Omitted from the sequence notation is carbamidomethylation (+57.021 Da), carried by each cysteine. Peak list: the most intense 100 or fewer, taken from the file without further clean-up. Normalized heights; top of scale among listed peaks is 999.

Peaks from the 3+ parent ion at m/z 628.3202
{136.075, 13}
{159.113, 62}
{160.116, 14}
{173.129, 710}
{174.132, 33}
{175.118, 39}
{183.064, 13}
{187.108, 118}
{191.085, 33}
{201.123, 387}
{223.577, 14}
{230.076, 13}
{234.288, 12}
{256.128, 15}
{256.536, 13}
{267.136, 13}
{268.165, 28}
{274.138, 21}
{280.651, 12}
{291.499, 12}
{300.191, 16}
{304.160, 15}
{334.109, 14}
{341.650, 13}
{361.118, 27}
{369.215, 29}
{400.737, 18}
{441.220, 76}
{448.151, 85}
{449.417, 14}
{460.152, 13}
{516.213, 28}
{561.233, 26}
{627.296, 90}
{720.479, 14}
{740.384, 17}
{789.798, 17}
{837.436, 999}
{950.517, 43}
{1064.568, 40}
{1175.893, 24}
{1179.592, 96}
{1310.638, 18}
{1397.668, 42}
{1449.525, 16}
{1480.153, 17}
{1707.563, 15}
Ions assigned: 159.113 internal-VS-CO, 160.116 internal-VS-CO iso1, 173.129 a2, 174.132 a2 iso1, 175.118 y1, 187.108 internal-VS, 201.123 b2, 230.076 internal-DN, 256.128 internal-SVS-H2O, 274.138 internal-SVS, 300.191 b3, 304.160 y2, 334.109 internal-SMD, 361.118 internal-MDN, 369.215 b4-H2O, 441.220 y3, 448.151 internal-SMDN, 740.384 y5, 837.436 y6, 950.517 y7, 1064.568 y8, 1179.592 y9, 1310.638 y10, 1397.668 y11
Proposed peptide: SLVSVSMDNIPLWHER
Confidence: confident
Chemical formula: C83H131N23O25S
Calculated monoisotopic mass: 1881.9407 Da
Error: -1.0 ppm
Matched intensity: 86%
Cleavages seen: 12 of 15
From protein: Adenylosuccinate lyase (purB, A0A060HRD3)
Location: 315-330
Neutral mass: 1881.939 Da
Stretches of unproven order: S1-L2, S4-V5, L12-W13

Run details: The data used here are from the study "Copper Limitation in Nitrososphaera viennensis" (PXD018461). Sample origin: Nitrososphaera viennensis EN76. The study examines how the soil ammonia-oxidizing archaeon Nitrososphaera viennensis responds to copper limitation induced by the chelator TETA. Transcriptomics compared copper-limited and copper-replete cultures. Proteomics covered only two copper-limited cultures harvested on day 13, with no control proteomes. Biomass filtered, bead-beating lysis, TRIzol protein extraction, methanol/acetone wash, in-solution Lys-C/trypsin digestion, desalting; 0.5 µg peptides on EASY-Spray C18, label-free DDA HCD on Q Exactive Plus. Proteins were proteolysed with trypsin. Spectra were acquired on Q Exactive Plus. These are deconvoluted peaks, so an ion of higher charge, the precursor included, can appear at its 1+ m/z.